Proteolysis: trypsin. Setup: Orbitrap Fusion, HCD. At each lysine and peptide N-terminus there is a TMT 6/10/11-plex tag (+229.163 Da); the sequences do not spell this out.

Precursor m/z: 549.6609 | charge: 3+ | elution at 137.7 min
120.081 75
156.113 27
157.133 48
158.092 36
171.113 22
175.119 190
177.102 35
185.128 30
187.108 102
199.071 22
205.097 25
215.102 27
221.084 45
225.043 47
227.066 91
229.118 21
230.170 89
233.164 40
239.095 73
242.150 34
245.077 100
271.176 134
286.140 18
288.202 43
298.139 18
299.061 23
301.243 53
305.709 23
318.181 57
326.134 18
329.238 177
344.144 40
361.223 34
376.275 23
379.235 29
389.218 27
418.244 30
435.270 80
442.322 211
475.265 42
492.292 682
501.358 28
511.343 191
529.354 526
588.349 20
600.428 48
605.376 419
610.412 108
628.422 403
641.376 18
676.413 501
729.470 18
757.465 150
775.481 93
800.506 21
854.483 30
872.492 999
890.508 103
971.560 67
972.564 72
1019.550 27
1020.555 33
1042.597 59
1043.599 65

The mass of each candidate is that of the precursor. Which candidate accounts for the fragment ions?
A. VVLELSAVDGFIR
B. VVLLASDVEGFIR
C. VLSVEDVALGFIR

Answer: C (VLSVEDVALGFIR). Matched b and y ion counts: 6 for A, 5 for B and 17 for C.

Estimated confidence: very strong
Peak labels: b6 = 872.49 | y4 = 492.29 | b3 = 529.35 | y6 = 676.41 | y5 = 605.38 | b4 = 628.42 | b2 = 442.32 | b3-H2O = 511.34 | y1 = 175.12 | b1 = 329.24 | b5 = 757.47 | y2-NH3 = 271.18 | b4-H2O = 610.41 | y8 = 890.51 | SV internal = 187.11 | ED internal = 245.08 | y7 = 775.48 | ED-H2O internal = 227.07 | cleaved tag = 230.17 | y3 = 435.27 | imm(F) = 120.08 | b7 isotope = 972.56 | b7 = 971.56 | b8 isotope = 1043.60 | b8 = 1042.60 | LGF internal = 318.18 | a1 = 301.24 | AL-CO internal = 157.13 | a4 = 600.43 | y2 = 288.20 | y4-NH3 = 475.27 | VED internal = 344.14 | y1-NH3 = 158.09 | GF-CO internal = 177.10 | ALG internal = 242.15 | y9 isotope = 1020.56 | b6-H2O = 854.48 | y3-NH3 = 418.24 | AL internal = 185.13 | a3 = 501.36 | y9 = 1019.55 | DV internal = 215.10 | ALGF internal = 389.22 | GF internal = 205.10 | VA internal = 171.11 | VE internal = 229.12 | y5-NH3 = 588.35 | VED-H2O internal = 326.13 | a5 = 729.47 | DVA internal = 286.14